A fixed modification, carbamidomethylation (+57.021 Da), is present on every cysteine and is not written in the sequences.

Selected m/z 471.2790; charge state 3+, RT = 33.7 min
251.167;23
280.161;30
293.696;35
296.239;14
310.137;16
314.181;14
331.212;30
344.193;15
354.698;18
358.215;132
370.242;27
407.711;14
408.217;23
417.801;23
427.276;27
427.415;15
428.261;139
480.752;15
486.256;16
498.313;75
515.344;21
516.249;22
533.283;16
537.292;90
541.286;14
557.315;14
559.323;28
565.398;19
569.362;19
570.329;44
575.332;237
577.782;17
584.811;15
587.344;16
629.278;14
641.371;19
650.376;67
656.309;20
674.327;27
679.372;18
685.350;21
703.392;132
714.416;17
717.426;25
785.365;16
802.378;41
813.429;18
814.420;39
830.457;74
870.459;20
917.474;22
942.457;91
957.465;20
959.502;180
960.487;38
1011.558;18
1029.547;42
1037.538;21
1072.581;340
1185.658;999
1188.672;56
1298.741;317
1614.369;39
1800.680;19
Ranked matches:
  ILIIEDEAAIRR (more likely than not)
  IIIIEDEAAIRR (less likely)
Ion assignments, assuming the first:
515.344: y4+
293.696: y5++
358.215: y6++
830.457: y7+
959.502: y8+
1072.581: y9+
1185.658: y10+
1298.741: y11+
427.276: y3-NH3+
498.313: y4-NH3+
569.362: y5-NH3+
813.429: y7-NH3+
942.457: y8-NH3+
584.811: y10-NH3++
641.371: y11-NH3++

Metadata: The sample was prepared from Flavobacterium johnsoniae. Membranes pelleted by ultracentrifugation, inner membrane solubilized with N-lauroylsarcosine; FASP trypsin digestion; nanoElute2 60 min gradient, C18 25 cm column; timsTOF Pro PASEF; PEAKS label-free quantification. For digestion, trypsin was used. Instrument for these spectra: timsTOF Pro.